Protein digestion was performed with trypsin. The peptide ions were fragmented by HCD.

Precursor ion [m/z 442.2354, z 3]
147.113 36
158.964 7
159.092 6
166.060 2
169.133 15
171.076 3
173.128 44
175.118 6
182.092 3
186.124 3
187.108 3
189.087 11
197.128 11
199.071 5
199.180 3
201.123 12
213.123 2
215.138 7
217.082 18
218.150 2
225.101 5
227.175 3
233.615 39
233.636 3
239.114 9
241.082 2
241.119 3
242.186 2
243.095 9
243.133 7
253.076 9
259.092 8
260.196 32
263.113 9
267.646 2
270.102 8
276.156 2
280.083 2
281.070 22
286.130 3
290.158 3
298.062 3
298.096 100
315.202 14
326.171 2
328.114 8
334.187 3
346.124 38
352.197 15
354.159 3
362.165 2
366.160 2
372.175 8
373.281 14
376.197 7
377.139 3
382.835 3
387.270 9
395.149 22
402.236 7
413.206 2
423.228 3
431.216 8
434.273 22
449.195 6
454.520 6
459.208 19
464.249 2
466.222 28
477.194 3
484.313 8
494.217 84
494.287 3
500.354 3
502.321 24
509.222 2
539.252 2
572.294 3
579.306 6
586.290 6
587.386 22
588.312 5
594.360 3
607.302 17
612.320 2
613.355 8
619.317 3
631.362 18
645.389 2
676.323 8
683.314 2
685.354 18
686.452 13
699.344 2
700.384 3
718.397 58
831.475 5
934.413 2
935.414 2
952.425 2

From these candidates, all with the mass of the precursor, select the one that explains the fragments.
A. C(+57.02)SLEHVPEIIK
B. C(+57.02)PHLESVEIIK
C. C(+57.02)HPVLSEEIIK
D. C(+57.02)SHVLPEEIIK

The peptide is C(+57.02)HPVLSEEIIK (C).

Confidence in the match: 99%
Interpreted peaks: 298.10 -> b2, 494.22 -> b4, 718.40 -> y6, 173.13 -> int. LS-CO, 346.12 -> int. SEE, 147.11 -> y1, 260.20 -> y2, 466.22 -> a4, 502.32 -> y4, 395.15 -> b3, 459.21 -> int. LSEE, 631.36 -> y5, 217.08 -> int. SE, 607.30 -> b5, 169.13 -> int. PV-CO, 373.28 -> y3, 201.12 -> int. LS, 189.09 -> int. SE-CO, 197.13 -> int. PV, 259.09 -> int. EE, 676.32 -> b6-H2O, 613.36 -> y5-H2O, 484.31 -> y4-H2O, 270.10 -> a2, 372.18 -> int. EEI, 328.11 -> int. SEE-H2O, 215.14 -> int. EI-CO, 243.13 -> int. EI, 579.31 -> a5, 199.07 -> int. SE-H2O, 831.48 -> y7, 700.38 -> y6-H2O, 334.19 -> int. HPV, 199.18 -> int. II-CO, 377.14 -> b3-H2O, 227.18 -> int. II, 280.08 -> b2-H2O, 241.08 -> int. EE-H2O, 952.43 -> b8, 935.41 -> b8-H2O iso1, 242.19 -> y2-H2O, 934.41 -> b8-H2O